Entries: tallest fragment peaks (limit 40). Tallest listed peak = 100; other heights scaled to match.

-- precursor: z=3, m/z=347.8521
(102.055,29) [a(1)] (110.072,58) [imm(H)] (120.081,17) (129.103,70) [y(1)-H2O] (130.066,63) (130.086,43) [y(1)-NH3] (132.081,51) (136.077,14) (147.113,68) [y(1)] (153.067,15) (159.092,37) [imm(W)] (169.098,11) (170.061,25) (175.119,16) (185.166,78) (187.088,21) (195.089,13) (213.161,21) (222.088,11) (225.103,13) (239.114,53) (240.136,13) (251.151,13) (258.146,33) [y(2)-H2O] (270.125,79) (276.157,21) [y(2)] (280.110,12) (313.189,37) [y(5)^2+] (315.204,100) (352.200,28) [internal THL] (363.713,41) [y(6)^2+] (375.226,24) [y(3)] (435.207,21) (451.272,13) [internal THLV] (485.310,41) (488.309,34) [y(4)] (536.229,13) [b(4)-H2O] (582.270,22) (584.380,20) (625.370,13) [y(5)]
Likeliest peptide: EWTHLVEK
Confidence: near certain, 99%
Mods: none; Chemical formula: C48H72N12O14; Precursor mass error: +5.2 ppm; From protein: Tafazzin (TAZ1, Q06510); Residues: 275-282; Taxon: Saccharomyces cerevisiae; Precursor neutral mass: 1040.534 Da; Order not shown by the fragments: E1-W2

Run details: The specimen is from Saccharomyces cerevisiae. Conditions of this sample: material: mitochondria; genotype: fmp40 deletion; method: Orbitrap Exploris 480, DDA positive mode. Proteins were digested with trypsin. Ion dissociation was performed by HCD.